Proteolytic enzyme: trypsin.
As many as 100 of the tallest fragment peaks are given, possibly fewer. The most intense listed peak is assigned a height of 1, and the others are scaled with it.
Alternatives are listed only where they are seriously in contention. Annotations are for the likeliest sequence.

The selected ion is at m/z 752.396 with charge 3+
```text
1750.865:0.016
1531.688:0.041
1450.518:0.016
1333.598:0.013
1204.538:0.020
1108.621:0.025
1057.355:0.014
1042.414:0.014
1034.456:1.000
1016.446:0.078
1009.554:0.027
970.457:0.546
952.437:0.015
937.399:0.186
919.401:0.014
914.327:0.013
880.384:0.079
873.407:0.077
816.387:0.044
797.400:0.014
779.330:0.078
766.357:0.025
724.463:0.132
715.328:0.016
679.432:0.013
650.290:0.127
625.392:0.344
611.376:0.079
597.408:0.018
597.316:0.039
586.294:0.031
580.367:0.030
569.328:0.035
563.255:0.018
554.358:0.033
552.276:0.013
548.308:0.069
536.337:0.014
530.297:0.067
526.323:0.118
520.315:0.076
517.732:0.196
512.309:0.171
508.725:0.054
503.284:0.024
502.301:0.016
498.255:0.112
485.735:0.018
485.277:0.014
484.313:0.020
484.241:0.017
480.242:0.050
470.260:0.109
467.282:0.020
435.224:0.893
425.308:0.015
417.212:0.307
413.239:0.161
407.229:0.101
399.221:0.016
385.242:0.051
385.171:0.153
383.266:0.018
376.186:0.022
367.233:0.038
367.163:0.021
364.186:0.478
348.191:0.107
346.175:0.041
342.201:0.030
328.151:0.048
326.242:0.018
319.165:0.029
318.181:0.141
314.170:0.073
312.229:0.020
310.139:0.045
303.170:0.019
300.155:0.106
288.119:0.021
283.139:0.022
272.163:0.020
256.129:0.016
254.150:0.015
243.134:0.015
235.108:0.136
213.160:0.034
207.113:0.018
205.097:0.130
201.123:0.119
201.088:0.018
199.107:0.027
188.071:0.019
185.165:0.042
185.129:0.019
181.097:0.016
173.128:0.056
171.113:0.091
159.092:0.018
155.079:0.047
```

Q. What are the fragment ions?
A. 563.255 y5, 650.290 y6, 779.330 y7, 880.384 y8, 937.399 y9, 1034.456 y10, 517.732 y10^2+, 1333.598 y13, 1531.688 y15, 766.357 y15^2+, 171.113 b2, 300.155 b3, 413.239 b4, 512.309 b5, 625.392 b6, 724.463 b7, 1108.621 b11, 586.294 y6-CH4SO, 816.387 y8-CH4SO, 873.407 y9-CH4SO, 919.401 y9-H2O, 970.457 y10-CH4SO, 1016.446 y10-H2O, 485.735 y10-CH4SO^2+, 508.725 y10-H2O^2+, 272.163 a3, 385.242 a4, 484.313 a5, 256.129 internal PGT, 288.119 internal TEG, 310.139 internal PTE-H2O, 312.229 internal VLV, 314.170 internal AEL, 326.242 internal LVL, 328.151 internal PTE, 342.201 internal ELV, 385.171 internal PTEG, 425.308 internal LVLV, 498.255 internal PTEGL

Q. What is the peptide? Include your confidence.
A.
1. VAELVLVPTEGLPGTESSM(ox)GPR | good

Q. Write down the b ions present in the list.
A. b2, b3, b4, b5, b6, b7 and b11.